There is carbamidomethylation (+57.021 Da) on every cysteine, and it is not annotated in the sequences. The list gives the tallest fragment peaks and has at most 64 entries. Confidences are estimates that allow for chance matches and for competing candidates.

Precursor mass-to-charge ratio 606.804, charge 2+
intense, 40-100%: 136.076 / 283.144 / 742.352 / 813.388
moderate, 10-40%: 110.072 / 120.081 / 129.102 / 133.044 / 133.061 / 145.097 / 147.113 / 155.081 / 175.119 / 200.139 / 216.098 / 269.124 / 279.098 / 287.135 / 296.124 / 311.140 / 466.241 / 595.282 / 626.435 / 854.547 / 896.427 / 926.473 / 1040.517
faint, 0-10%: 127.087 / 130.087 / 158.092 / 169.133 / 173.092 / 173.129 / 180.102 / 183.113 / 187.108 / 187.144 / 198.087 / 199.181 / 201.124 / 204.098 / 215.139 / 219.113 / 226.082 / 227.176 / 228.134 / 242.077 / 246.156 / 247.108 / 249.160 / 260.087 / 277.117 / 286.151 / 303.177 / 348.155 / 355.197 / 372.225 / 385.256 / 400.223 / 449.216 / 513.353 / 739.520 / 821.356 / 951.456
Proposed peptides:
#1 ATNIAFEYQR (very high)
Chemical formula: C54H81N15O17
Monoisotopic mass: 1211.5935 Da
Intensity explained: 57%
Bond coverage: 8 of 9
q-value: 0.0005
Measured neutral mass: 1211.593 Da
Order not fixed by the main ion series: A1-T2
Peak identities: y1 175.119 | y2 303.177 | y3 466.241 | y4 595.282 | y5 742.352 | y6 813.388 | y7 926.473 | y8 1040.517 | b2 173.092 | b3 287.135 | b4 400.223 | y1-NH3 158.092 | y2-NH3 286.151 | y3-NH3 449.216 | b2-H2O 155.081 | b3-H2O 269.124 | a2 145.097 | a4 372.225 | internal-TN-H2O 198.087 | internal-NI-CO 200.139 | internal-TN 216.098 | internal-AF 219.113 | internal-NI 228.134 | internal-FE 277.117 | internal-AFE 348.155 | imm F 120.081 | imm Y 136.076

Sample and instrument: Organisms in this study: Spodoptera frugiperda and Trichoplusia ni. Recorded for this sample: strain: Sf21; material: cells; extract: tryptic peptides, high pH reversed-phase prefractionated; method: MaxQuant Andromeda peak list, HCD FTMS. Enzyme: trypsin. Charge deconvolution was applied to those fragments whose charge was readable.